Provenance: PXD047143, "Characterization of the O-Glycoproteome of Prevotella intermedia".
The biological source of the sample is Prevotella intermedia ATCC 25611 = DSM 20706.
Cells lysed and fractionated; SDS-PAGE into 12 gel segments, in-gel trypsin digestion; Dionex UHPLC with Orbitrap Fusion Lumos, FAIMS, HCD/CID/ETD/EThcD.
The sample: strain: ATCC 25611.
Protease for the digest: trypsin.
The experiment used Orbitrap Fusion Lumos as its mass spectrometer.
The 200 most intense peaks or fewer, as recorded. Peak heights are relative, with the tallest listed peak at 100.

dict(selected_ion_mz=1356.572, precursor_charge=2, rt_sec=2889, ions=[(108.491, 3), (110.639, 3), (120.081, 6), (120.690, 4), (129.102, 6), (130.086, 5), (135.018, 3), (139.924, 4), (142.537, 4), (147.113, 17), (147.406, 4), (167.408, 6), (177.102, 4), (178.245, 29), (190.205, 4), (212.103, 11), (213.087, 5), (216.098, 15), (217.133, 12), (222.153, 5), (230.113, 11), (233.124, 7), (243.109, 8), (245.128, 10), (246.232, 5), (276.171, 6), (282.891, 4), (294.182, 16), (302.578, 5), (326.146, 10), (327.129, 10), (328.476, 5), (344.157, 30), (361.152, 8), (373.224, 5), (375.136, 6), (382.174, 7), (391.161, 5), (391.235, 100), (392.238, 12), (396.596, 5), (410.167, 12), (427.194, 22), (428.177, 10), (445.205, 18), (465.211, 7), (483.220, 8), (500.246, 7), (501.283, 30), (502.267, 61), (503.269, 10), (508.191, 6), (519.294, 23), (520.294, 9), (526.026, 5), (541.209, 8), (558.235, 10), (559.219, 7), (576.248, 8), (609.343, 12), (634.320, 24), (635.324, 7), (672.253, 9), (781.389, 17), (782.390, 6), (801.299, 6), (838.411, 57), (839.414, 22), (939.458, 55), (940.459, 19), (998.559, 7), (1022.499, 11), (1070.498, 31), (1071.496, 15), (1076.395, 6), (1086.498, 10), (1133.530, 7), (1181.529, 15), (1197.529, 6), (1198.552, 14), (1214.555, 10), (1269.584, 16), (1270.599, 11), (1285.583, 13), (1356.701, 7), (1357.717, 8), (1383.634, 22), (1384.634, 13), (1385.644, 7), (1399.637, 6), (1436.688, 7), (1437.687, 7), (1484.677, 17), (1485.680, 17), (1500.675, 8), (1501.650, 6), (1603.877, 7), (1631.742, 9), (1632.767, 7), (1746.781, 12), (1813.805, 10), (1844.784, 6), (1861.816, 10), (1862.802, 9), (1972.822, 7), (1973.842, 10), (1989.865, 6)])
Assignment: TNQTMM(+15.99)QDDFTNAQMTGFDQPFK (0.99)
Modifications: oxidation on M6
Elemental formula: C114H170N30O41S3
Calculated monoisotopic mass: 2711.1302 Da
Cleavages seen: 21 of 22
Observed mass: 2711.129 Da
Residues whose order the peaks leave open: T1-N2
Labelled peaks: 147.113 y1 | 294.182 y2 | 391.235 y3 | 519.294 y4 | 634.320 y5 | 781.389 y6 | 838.411 y7 | 939.458 y8 | 1070.498 y9 | 1198.552 y10 | 1269.584 y11 | 1383.634 y12 | 1484.677 y13 | 1631.742 y14 | 1746.781 y15 | 1861.816 y16 | 1989.865 y17 | 216.098 b2 | 344.157 b3 | 445.205 b4 | 576.248 b5 | 129.102 y1-H2O | 130.086 y1-NH3 | 276.171 y2-H2O | 373.224 y3-H2O | 501.283 y4-H2O | 502.267 y4-NH3 | 1181.529 y10-NH3 | 1844.784 y16-NH3 | 326.146 b3-H2O | 327.129 b3-NH3 | 427.194 b4-H2O | 428.177 b4-NH3 | 558.235 b5-H2O | 559.219 b5-NH3 | 212.103 internal QT-H2O | 217.133 internal PF-CO | 230.113 internal QT | 243.109 internal NQ | 245.128 internal PF | 361.152 internal QTM | 391.161 internal FDQ | 508.191 internal QTMM(+15.99) | 120.081 F immonium | 392.238 y3 13C | 503.269 y4-NH3 13C | 520.294 y4 13C | 635.324 y5 13C | 782.390 y6 13C | 839.414 y7 13C | 940.459 y8 13C | 1071.496 y9 13C | 1384.634 y12 13C | 1385.644 y12 13C2 | 1485.680 y13 13C